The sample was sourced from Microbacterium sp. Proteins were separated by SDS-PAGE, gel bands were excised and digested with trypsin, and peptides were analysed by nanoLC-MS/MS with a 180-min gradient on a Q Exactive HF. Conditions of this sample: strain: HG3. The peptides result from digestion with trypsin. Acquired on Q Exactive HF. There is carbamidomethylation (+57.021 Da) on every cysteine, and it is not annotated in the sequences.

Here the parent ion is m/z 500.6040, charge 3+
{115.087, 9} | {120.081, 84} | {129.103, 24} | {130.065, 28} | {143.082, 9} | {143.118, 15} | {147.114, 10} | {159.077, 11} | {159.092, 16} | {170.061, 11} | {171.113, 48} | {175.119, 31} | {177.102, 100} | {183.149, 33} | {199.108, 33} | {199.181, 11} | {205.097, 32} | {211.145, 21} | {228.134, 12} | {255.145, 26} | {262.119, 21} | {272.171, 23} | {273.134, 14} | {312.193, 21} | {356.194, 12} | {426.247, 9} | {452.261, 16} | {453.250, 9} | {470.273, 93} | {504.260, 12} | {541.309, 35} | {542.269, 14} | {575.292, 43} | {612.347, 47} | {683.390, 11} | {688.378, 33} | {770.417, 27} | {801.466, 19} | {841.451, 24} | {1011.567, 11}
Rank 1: GFGAGVAVASAAAPTPR (confidence 0.99)
Elemental formula: C66H106N20O20; Mass error: +0.6 ppm; Intensity explained: 68%; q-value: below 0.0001; Order not fixed by the main ion series: G1-F2, A4-V6, A7-V8, P14-T15
Fragment assignments: a2 (177.102), y4 (470.273), immonium F (120.081), int. VA (171.113), y6 (612.347), y5 (541.309), b2 (205.097), y1 (175.119), y8 (770.417), y2-17 (255.145), y9 (841.451), y2 (272.171), b3 (262.119), y4-18 (452.261), int. VA-28 (143.118), b7-18 (542.269), int. AGV (228.134), y3-17 (356.194), y7 (683.390), y11 (1011.567), int. AS (159.077), int. AA (143.082), int. AA-28 (115.087), y4-17 (453.250)
Probably co-isolated: TPLIAGNWK/2 at m/z 500.28, with y1 (147.114), b2 (199.108), b3 (312.193), y4 (504.260), y5 (575.292), y6 (688.378), y7 (801.466)